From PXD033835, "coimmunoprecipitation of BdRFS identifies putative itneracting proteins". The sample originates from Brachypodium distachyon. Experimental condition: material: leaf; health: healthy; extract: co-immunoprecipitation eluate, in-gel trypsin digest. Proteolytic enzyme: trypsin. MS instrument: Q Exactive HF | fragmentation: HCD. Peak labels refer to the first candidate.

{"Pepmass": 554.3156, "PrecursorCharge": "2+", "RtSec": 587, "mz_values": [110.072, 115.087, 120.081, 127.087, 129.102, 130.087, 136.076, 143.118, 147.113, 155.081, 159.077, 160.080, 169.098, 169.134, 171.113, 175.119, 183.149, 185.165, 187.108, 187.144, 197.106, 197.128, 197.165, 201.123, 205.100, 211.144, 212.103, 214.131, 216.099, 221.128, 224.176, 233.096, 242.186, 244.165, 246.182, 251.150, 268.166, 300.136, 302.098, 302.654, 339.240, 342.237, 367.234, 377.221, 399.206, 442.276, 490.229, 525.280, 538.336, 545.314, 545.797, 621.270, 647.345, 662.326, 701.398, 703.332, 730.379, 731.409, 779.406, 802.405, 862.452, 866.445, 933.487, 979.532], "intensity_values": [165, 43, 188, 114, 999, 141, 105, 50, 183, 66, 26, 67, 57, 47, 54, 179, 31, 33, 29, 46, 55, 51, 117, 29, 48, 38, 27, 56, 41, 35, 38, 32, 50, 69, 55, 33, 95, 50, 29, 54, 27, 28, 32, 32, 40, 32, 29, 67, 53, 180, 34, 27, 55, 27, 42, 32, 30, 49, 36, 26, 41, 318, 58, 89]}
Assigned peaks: y1 +K 147.113, y2 +V 246.182, y3 +M 377.221, y5 +PA 545.314, y7 +SF 779.406, y8 +S 866.445, y9 +I 979.532, b2 +KI 242.186, b7 731.409, b8 +M 862.452, y1-H2O 129.102, y1-NH3 130.087, b2-H2O 224.176, parent-NH3++ 545.797, int PAM 300.136, int PAMV 399.206, Imm-F 120.081
Ranked matches: {"KISSFPAMVK": "99%"}
Calculated monoisotopic mass: 1106.6158 Da | Precursor mass error: +0.8 ppm | Bond coverage: 7 of 9 | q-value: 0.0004 | Neutral mass: 1106.617 Da